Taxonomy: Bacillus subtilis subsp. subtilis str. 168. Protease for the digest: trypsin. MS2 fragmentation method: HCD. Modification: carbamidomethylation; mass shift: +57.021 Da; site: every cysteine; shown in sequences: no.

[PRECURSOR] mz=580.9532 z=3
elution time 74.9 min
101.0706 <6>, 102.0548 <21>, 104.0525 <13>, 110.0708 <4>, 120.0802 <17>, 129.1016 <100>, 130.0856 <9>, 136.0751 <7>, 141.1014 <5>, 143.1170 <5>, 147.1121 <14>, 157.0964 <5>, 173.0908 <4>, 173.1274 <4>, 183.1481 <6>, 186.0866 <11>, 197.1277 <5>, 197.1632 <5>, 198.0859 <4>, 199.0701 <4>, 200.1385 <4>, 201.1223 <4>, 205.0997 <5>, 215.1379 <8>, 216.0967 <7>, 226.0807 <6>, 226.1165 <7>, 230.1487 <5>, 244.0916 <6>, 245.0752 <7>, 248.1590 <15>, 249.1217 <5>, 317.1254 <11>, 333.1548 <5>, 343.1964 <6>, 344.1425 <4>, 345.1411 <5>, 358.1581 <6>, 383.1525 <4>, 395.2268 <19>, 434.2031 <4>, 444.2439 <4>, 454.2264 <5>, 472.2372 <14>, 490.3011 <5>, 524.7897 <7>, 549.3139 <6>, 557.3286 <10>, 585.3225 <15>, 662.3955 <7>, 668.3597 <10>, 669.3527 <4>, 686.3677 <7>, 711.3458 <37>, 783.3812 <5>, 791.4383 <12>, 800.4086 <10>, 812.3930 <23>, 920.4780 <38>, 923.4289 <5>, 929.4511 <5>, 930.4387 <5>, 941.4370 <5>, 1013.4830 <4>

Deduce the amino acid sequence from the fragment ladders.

With a charge of 3+, the precursor at m/z 580.9532 amounts to 1739.838 Da as a neutral molecule.

y ions, from the C-terminus, starting at water plus a proton (19.018):
y1 147.1121: +128.0943 = K
y2 248.1590: +101.0469 = T
y3 395.2268: +147.0678 = F
y? 711.3458: +316.1190 = a gap consistent with C(+57.02) + R
y? 812.3930: +101.0472 = T
y? 941.4370: +129.0440 = E
Subtracting the last y ion from MH+: 799.41 = residues not identified by this step

Beginning at a proton (1.007), read the b ions from the N-terminus:
b? 343.1964: +342.1891 = a gap consistent with R + W
b? 472.2372: +129.0408 = E
b? 585.3225: +113.0853 = L/I
b? 686.3677: +101.0452 = T
b? 800.4086: +114.0409 = N
b? 929.4511: +129.0425 = E

What the steps support is (342.1891 Da)ELTNET(316.1190 Da)FTK; they leave the rest open. Leu and Ile weigh the same, so both are written L.

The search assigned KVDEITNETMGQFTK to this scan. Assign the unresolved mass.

Gap 342.1891 -> KVD (342.190)
Gap 316.1190 -> MGQ (316.121)
The whole peptide comes to 1739.840 Da, against 1739.838 measured.

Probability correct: 0.99
Fragment assignments: y1 = 147.1121, y2 = 248.1590, y3 = 395.2268, y6 = 711.3458, y7 = 812.3930, y8 = 941.4370, b3 = 343.1964, b4 = 472.2372, b5 = 585.3225, b6 = 686.3677, b7 = 800.4086, b8 = 929.4511, y1-H2O = 129.1016, y1-NH3 = 130.0856, y2-H2O = 230.1487, y8-H2O = 923.4289, b4-H2O = 454.2264, b6-H2O = 668.3597, b7-NH3 = 783.3812, a4 = 444.2439, a5 = 557.3286, MGQ internal = 317.1254, GQF internal = 333.1548, VDE internal = 344.1425, TNE internal = 345.1411, DEI internal = 358.1581, GQFT internal = 434.2031, Q immonium = 101.0706, E immonium = 102.0548, M immonium = 104.0525, F immonium = 120.0802